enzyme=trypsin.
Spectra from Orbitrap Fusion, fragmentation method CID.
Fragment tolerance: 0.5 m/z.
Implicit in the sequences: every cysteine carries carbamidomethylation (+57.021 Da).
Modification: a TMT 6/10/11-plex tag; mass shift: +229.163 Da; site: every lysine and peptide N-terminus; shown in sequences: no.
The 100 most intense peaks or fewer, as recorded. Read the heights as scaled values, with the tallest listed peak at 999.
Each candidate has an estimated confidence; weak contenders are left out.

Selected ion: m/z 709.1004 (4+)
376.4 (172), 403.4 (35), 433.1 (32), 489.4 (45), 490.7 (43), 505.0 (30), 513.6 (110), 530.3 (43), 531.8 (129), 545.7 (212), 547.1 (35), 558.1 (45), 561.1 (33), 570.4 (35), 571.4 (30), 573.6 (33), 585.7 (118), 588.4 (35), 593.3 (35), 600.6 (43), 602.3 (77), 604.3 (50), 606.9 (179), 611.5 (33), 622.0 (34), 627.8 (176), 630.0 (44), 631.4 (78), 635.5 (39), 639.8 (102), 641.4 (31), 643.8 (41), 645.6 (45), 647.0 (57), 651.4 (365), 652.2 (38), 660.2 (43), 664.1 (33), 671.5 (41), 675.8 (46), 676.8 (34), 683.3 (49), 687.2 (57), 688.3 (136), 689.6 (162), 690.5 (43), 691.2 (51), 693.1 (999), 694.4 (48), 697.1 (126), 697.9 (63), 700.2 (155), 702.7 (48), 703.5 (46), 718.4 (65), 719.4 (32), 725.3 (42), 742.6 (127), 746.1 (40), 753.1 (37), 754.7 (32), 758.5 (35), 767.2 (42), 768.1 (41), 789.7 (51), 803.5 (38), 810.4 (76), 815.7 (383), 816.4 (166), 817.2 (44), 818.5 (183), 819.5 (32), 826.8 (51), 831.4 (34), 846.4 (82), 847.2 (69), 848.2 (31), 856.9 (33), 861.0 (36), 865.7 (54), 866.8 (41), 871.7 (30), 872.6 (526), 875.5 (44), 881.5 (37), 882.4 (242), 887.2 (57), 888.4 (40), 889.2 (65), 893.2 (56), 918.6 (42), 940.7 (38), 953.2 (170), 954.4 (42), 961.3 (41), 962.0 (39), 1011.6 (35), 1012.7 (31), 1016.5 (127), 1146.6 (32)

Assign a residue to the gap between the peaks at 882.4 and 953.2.
The residue mass of alanine (A) is 71.0, which matches the gap of 70.8.

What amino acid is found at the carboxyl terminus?
Arginine [R].

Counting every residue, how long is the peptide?
Residues: 21.

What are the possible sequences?
FM[+15.9949]QDDAHIFVRPDQVEQEIDR (confidence 99%)

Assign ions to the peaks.
660.2: y5
1016.5: y8
693.1: y11^2+
742.6: y12^2+
815.7: y13^2+
872.6: y14^2+
627.8: y15^3+
651.4: y16^3+
689.6: y17^3+
767.2: b4
882.4: b5
953.2: b6
545.7: b7^2+
606.9: b13^3+
954.4: b6 isotope

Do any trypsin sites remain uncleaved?
Zero missed sites.